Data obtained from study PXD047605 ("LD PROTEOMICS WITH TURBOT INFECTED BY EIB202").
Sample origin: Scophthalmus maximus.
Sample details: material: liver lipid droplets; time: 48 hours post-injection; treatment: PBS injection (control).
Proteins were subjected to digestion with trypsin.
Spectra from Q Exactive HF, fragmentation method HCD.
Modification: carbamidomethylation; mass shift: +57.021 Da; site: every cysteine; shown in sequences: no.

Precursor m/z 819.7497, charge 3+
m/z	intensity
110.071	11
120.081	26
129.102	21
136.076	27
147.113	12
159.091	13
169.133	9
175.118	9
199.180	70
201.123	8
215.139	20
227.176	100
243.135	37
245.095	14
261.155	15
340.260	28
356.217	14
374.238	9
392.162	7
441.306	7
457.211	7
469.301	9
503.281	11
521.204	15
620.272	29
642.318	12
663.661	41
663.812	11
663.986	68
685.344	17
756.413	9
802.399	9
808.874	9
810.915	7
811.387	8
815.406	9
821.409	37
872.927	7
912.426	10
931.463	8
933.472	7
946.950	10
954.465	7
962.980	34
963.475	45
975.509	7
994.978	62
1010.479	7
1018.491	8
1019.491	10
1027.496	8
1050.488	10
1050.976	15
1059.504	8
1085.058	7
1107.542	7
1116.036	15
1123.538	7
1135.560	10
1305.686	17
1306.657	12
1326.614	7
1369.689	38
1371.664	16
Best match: LLLEPM[Oxidation]FEVPHSDIM[Oxidation]AVELNK [almost certain, 99%]
PTMs: oxidation on M6 and oxidation on M15; Intensity explained: 62%; Backbone bonds with an ion: 10 of 20; Residues whose order the peaks leave open: P5-M6, F7-V9, P10-H11, S12-V17
Peak labels: 147.113 = y(1) | 261.155 = y(2) | 374.238 = y(3) | 503.281 = y(4) | 1135.560 = y(10) | 1369.689 = y(12) | 685.344 = y(12)^2 | 872.927 = y(15)^2 | 994.978 = y(17)^2 | 1059.504 = y(18)^2 | 1116.036 = y(19)^2 | 227.176 = b(2) | 340.260 = b(3) | 469.301 = b(4) | 129.102 = y(1)-H2O | 243.135 = y(4)-H2O^2 | 802.399 = y(7)-H2O | 962.980 = y(17)-CH4SO^2 | 1027.496 = y(18)-CH4SO^2 | 1050.488 = y(18)-H2O^2 | 1050.976 = y(18)-NH3^2 | 1107.542 = y(19)-NH3^2 | 199.180 = a(2) | 441.306 = a(4) | 245.095 = int(PM[Oxidation]) | 356.217 = int(LLE) | 392.162 = int(PM[Oxidation]F) | 521.204 = int(EPM[Oxidation]F) | 620.272 = int(PM[Oxidation]FEV) | 110.071 = immonium H | 120.081 = immonium F | 963.475 = y(17)-CH4SO^2 isotope